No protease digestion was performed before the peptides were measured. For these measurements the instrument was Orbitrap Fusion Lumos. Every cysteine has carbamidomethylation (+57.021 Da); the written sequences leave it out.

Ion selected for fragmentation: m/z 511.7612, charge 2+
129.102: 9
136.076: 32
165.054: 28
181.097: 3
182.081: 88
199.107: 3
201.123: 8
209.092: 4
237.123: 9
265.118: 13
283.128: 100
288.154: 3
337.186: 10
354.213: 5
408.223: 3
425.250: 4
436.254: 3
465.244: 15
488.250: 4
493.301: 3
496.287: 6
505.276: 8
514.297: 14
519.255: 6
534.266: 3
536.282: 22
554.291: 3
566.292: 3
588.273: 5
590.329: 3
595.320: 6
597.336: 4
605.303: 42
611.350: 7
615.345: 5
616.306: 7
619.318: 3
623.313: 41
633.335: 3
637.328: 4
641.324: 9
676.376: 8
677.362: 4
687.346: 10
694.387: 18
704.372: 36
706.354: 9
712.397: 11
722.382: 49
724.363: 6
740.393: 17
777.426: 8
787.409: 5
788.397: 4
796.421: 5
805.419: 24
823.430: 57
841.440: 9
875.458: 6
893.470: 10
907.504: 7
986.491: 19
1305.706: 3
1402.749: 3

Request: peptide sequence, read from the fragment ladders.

The uncharged mass of the precursor at m/z 511.7612 (2+) is 1021.508 Da.

We read the y series from the C-terminus, starting from water plus a proton (19.018):
y1 182.081: +163.063 = Y
y2 283.128: +101.047 = T
y ion 796.421: +513.293 = a gap that this step does not resolve
y ion 893.470: +97.049 = P
Interval from the last y ion to the full peptide (MH+): 129.05 = E

Series: b; read from: N-terminus; start: a proton (1.007):
b ion 554.291: +553.284 = a gap that this step does not resolve
b ion 641.324: +87.033 = S
b ion 740.393: +99.069 = V
b ion 841.440: +101.047 = T
Difference between MH+ less water and the last b ion: 163.06 = Y

Across the two ladders, b 554.291 to the complement of y 796.421: 327.19 = a gap that this step does not resolve

Combined: EP[327.19 Da]SVTY. These steps give only the mass of each gap.

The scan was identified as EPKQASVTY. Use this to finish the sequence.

327.19: KQA, 327.191 by calculation
The peptide's calculated mass is 1021.508 Da.

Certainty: secure
Ion assignments: {"imm. Y": 136.076, "y(1)": 182.081, "a(2)": 199.107, "internal-VT": 201.123, "b(2)-H2O": 209.092, "y(2)-H2O": 265.118, "y(2)": 283.128, "internal-SVT": 288.154, "b(3)-H2O": 337.186, "internal-PKQ": 354.213, "internal-PKQA": 425.250, "b(4)-H2O": 465.244, "b(5)-H2O": 536.282, "b(5)": 554.291, "internal-PKQASV": 611.350, "b(6)-H2O": 623.313, "b(6)": 641.324, "a(7)": 712.397, "b(7)-H2O": 722.382, "b(7)": 740.393, "y(7)": 796.421, "b(8)-H2O": 823.430, "b(8)": 841.440, "y(8)-H2O": 875.458, "y(8)": 893.470}